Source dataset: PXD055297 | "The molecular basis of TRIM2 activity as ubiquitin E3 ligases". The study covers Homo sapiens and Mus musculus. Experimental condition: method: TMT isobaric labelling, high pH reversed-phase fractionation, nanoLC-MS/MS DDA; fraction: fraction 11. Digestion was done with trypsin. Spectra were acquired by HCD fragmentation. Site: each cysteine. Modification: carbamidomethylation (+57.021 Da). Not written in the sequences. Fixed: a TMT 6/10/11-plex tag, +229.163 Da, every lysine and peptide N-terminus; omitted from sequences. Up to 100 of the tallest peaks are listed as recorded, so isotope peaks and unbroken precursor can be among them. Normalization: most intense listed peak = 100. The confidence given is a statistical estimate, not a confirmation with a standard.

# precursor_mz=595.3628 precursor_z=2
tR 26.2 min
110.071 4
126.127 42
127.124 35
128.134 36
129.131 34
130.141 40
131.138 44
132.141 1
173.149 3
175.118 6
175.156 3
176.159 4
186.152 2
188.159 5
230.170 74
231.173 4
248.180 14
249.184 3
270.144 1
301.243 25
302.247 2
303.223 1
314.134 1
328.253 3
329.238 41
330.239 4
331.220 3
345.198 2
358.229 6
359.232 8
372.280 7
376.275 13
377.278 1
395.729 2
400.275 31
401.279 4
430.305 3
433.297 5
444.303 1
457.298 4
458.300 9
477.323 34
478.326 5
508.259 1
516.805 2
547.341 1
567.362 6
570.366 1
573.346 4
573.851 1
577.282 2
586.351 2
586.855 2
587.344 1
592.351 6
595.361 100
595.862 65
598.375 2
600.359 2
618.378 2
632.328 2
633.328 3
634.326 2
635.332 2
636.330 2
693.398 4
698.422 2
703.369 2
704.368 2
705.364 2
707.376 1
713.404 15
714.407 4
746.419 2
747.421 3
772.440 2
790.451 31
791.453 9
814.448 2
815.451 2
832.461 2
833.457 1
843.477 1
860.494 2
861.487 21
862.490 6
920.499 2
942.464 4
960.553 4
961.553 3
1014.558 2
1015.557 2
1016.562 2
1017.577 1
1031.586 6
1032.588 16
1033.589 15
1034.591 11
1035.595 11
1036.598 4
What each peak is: [(126.127, "reporter"), (127.124, "reporter"), (128.134, "reporter"), (129.131, "reporter"), (130.141, "reporter"), (131.138, "reporter"), (132.141, "reporter 13C"), (230.170, "cleaved tag"), (231.173, "cleaved tag 13C"), (270.144, "internal APT"), (301.243, "a1"), (302.247, "a1 13C"), (314.134, "internal PTD"), (329.238, "b1"), (330.239, "b1 13C"), (372.280, "a2"), (376.275, "y1"), (377.278, "y1 13C"), (395.729, "y5^2"), (400.275, "b2"), (401.279, "b2 13C"), (477.323, "y2"), (478.326, "y2 13C"), (592.351, "y3"), (595.361, "precursor^2"), (595.862, "precursor^2 13C"), (598.375, "b4"), (693.398, "y4"), (713.404, "b5"), (714.407, "b5 13C"), (772.440, "y5-18"), (790.451, "y5"), (791.453, "y5 13C"), (814.448, "b6"), (843.477, "y6-18"), (861.487, "y6"), (862.490, "y6 13C")]
Candidate: VAPTDTK (confidence 99%)
Chemical formula: C47[13C]8H94N10[15N]2O16
Theoretical neutral mass: 1188.7120 Da
Error: -0.8 ppm
Explained intensity: 77%
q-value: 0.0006
Precursor neutral mass: 1188.711 Da
Another precursor seems to contribute: TIEANGK, charge 2, m/z 595.86; its peaks: y2 433.297, b2 444.303, y3 547.341, b3 573.346, y4 618.378, y5 747.421, b6 815.451